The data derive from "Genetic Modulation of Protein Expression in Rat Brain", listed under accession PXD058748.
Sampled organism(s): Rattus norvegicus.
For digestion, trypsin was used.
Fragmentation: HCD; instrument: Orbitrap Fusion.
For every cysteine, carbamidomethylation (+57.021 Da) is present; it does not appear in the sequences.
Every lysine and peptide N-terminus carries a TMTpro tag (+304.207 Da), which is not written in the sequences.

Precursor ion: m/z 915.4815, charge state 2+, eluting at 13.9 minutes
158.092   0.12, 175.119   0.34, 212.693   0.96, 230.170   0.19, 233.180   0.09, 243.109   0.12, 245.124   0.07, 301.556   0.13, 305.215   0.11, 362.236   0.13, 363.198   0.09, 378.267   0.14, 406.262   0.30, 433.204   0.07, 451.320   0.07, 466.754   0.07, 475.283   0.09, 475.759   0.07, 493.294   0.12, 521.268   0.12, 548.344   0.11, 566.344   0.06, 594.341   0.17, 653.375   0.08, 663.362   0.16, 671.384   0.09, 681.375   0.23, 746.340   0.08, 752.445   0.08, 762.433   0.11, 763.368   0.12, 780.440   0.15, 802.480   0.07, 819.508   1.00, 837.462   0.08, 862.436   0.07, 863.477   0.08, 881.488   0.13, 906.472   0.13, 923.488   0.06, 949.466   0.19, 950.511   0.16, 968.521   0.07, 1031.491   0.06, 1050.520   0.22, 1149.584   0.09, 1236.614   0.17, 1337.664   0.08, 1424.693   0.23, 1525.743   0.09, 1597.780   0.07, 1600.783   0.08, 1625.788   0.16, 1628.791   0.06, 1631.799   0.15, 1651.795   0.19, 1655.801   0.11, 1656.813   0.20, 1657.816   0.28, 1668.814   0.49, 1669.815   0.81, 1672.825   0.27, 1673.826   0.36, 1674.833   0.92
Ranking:
1. TSTSVTSVNQASTSR, very high, 99%
Mods: only the fixed ones
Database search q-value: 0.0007
Protein match: Gamma-aminobutyric acid type B receptor subunit 2 (Gabbr2, O88871)
Location: 772-786
Residues the ladder does not order: N9-Q10, A11-S12, T13-S14
Annotation: 158.092 -> y1-NH3, 175.119 -> y1, 245.124 -> y2-NH3, 305.215 -> whole tag, 363.198 -> y3, 378.267 -> a1, 406.262 -> b1, 433.204 -> y4-NH3, 475.283 -> b2-H2O, 493.294 -> b2, 521.268 -> y5, 566.344 -> a3, 594.341 -> b3, 653.375 -> a4, 663.362 -> b4-H2O, 681.375 -> b4, 746.340 -> y7-NH3, 752.445 -> a5, 762.433 -> b5-H2O, 763.368 -> y7, 780.440 -> b5, 862.436 -> y8, 863.477 -> b6-H2O, 881.488 -> b6, 906.472 -> p-H2O++, 949.466 -> y9, 950.511 -> b7-H2O, 968.521 -> b7, 1050.520 -> y10, 1149.584 -> y11, 1236.614 -> y12, 1337.664 -> y13, 1424.693 -> y14